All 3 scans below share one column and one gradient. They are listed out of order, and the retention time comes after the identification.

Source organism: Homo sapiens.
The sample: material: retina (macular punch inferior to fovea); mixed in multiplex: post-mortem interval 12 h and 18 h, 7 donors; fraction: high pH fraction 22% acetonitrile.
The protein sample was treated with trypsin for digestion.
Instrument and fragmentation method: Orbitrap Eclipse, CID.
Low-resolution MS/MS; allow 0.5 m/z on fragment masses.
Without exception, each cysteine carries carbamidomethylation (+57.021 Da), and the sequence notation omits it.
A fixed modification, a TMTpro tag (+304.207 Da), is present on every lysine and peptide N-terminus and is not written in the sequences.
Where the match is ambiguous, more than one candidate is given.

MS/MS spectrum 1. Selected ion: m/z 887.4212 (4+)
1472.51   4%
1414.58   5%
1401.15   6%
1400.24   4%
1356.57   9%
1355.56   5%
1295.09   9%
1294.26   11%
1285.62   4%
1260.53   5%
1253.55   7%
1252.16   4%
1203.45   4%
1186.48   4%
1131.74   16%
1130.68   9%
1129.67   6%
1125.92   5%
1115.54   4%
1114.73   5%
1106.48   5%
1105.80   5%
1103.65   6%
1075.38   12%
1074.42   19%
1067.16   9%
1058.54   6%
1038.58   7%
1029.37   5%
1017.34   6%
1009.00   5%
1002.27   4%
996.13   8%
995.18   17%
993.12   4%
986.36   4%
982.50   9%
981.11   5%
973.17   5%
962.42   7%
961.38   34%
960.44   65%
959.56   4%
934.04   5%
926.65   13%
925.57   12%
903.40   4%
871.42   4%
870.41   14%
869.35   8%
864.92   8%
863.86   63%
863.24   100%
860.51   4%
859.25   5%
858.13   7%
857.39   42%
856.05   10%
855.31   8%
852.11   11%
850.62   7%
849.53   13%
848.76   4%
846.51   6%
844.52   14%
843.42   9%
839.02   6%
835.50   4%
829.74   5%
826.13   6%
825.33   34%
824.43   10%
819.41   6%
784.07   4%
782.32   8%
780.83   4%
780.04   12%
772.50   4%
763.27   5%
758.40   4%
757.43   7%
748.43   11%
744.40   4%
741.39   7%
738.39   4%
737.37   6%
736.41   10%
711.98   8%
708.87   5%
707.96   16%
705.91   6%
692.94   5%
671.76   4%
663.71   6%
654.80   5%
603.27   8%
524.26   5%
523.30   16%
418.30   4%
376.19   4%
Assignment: AFPQPDPQRPQMPGHSGPGGEGGGGGGEGWGAGR
Confidence: firm
Fragment annotation:
ion	m/z
b1	376.19
b2	523.30
b2 iso1	524.26
y6	603.27
y17^2+	707.96
y18^2+	736.41
b4	748.43
y19^2+	780.04
b21^3+	825.33
y9	846.51
b12^2+	849.53
y28^3+ or b23^3+	863.24
y10	903.40
y22^2+	925.57
b14^2+	926.65
y11 or b6	960.44
b15^2+	995.18
y12	1017.34
b17^2+	1067.16
y13	1074.42
y13 iso1	1075.38
y25^2+	1103.65
y14-17	1186.48
y14	1203.45
y15	1260.53
y28^2+ or b23^2+	1294.26
y30^2+	1400.24
y17	1414.58
RT: 49.2 min

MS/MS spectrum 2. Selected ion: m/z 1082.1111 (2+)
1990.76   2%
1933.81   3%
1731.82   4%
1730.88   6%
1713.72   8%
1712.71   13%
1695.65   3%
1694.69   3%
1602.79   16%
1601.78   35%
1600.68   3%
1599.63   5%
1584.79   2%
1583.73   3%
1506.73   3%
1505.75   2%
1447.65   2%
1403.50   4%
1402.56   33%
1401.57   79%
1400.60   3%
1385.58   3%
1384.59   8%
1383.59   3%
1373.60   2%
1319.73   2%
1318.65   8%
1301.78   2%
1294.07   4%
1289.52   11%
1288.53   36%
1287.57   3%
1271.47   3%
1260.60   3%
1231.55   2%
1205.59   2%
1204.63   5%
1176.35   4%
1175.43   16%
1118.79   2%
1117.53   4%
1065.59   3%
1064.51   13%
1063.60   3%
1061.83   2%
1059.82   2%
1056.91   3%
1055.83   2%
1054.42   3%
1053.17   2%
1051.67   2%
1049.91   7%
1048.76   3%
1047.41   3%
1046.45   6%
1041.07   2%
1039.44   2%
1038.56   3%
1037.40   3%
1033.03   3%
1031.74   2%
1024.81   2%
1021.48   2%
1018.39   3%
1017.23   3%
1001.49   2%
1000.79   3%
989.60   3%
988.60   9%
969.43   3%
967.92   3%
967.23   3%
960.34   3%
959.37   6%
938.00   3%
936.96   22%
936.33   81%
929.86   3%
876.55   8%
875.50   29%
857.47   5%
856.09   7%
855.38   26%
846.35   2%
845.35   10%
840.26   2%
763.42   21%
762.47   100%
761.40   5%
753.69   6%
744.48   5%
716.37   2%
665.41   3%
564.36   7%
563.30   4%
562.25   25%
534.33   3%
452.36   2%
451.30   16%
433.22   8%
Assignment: QEPGENSEILPTLK
Confidence: firm
Fragment annotation:
ion	m/z
y1	451.30
y1 iso1	452.36
a2	534.33
b2	562.25
b2 iso1	563.30
y2	564.36
y3	665.41
b4	716.37
y4	762.47
y4 iso1	763.42
b5	845.35
b5 iso1	846.35
y5-18	857.47
y5	875.50
y5 iso1	876.55
b6	959.37
b6 iso1	960.34
y6	988.60
y6 iso1	989.60
b7	1046.45
b7 iso1	1047.41
b8	1175.43
b8 iso1	1176.35
y8	1204.63
y8 iso1	1205.59
a9	1260.60
b9-17	1271.47
b9	1288.53
b9 iso1	1289.52
y9-17	1301.78
y9	1318.65
y9 iso1	1319.73
a10	1373.60
b10-18	1383.59
b10-17	1384.59
b10-17 iso1	1385.58
b10	1401.57
b10 iso1	1402.56
y12-18	1583.73
b12	1599.63
b12 iso1	1600.68
y12	1601.78
y12 iso1	1602.79
b13	1712.71
b13 iso1	1713.72
y13	1730.88
y13 iso1	1731.82
RT: 63.2 min

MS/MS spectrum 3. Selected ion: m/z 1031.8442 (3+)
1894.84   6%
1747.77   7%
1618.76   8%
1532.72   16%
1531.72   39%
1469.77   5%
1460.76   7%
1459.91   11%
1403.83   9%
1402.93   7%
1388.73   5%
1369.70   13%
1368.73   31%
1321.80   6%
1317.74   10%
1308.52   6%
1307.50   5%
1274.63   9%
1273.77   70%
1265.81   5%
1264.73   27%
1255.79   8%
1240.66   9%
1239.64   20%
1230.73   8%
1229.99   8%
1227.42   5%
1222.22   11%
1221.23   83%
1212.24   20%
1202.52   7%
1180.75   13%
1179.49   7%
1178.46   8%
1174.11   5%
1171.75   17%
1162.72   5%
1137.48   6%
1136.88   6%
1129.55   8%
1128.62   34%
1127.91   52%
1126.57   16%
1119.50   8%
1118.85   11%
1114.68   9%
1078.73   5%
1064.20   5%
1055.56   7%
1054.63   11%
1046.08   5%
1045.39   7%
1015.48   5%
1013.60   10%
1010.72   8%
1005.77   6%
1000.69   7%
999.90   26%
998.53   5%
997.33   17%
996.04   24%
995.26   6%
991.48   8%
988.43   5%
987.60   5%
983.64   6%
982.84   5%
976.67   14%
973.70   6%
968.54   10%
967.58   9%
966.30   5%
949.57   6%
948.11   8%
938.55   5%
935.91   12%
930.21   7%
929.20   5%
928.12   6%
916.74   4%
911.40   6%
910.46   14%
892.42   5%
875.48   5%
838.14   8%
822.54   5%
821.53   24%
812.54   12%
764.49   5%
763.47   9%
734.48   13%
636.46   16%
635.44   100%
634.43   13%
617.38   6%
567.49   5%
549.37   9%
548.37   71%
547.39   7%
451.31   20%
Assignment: DLTEFSELEYSEM[+15.9949]GSSFSVSPK
Confidence: firm
Fragment annotation:
ion	m/z
y1	451.31
y2	548.37
y2 iso1	549.37
b3	634.43
y3	635.44
y3 iso1	636.46
y4	734.48
b4	763.47
b4 iso1	764.49
y5	821.53
y5 iso1	822.54
b5-18	892.42
b5	910.46
b5 iso1	911.40
y14^2+	928.12
b13^2+	948.11
b14-18^2+	967.58
y6	968.54
b14^2+	976.67
b16-18^2+	1054.63
b7	1126.57
b17-18^2+	1127.91
b18-18^2+	1171.75
b18^2+	1180.75
b19-18^2+	1221.23
y19^2+	1230.73
b8	1239.64
b8 iso1	1240.66
b20-18^2+	1264.73
b20^2+	1273.77
b9	1368.73
b9 iso1	1369.70
b10	1531.72
b10 iso1	1532.72
b11	1618.76
b12	1747.77
b13	1894.84
RT: 84.3 min